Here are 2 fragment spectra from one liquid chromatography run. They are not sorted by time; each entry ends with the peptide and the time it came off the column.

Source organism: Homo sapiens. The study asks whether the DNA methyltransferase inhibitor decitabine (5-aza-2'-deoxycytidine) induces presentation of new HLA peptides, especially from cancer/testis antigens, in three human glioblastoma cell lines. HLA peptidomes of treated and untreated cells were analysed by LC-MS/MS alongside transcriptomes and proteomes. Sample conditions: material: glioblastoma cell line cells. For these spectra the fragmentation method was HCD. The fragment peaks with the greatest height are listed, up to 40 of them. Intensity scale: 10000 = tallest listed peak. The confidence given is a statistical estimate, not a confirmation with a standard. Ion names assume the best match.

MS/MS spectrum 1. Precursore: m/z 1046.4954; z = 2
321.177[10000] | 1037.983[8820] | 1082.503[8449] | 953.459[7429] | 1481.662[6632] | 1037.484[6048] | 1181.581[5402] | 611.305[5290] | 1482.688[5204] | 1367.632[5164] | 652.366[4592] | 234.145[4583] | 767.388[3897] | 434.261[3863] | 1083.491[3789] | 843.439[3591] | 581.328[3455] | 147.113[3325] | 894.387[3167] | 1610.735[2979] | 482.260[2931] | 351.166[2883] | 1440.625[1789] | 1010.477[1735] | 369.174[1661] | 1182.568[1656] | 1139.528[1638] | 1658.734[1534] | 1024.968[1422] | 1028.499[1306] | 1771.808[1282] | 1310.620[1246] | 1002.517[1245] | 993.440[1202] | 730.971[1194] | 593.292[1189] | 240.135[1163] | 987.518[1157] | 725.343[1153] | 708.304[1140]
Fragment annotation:
147.113: y1
234.145: y2
321.177: y3
434.261: y4
581.328: y5
652.366: y6
767.388: y7
953.459: y9
1082.503: y10
1181.581: y11
1310.620: y12
1367.632: y13
1481.662: y14
1610.735: y15
240.135: b2
369.174: b3
482.260: b4
611.305: b5
725.343: b6
1010.477: b9
1139.528: b10
1440.625: b13
1658.734: b15
1771.808: b16
351.166: b3-H2O
593.292: b5-H2O
894.387: b8-NH3
993.440: b9-NH3
1037.484: precursor-H2O^2
1037.983: precursor-NH3^2
Top hit: (pyro)-QKELENGEVEGEDAFLSSK, very strong
Retention time: 101.1 min

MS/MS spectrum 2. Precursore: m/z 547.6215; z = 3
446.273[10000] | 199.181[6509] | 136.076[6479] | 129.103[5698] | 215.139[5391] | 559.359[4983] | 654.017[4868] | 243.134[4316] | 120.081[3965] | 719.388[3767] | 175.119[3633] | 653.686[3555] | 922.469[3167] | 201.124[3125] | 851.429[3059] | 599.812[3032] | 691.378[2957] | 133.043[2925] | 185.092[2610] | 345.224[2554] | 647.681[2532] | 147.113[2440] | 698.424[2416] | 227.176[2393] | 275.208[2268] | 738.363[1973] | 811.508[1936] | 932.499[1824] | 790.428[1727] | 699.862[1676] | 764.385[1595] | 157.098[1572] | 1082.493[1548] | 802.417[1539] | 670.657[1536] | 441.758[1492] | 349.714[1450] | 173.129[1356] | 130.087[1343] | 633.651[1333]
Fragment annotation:
175.119: y1
345.224: y3
446.273: y4
559.359: y5
719.388: y6
790.428: y7
932.499: y9
599.812: y11^2
699.862: y13^2
764.385: y14^2
243.134: b2
851.429: b8
922.469: b9
1082.493: b10
215.139: a2
173.129: int(IS-CO)
201.124: int(IS)
133.043: imm(C(cam))
Top hit: LQ(deam)ISHEAAAC(cam)ITGLR, very strong
Retention time: 92.6 min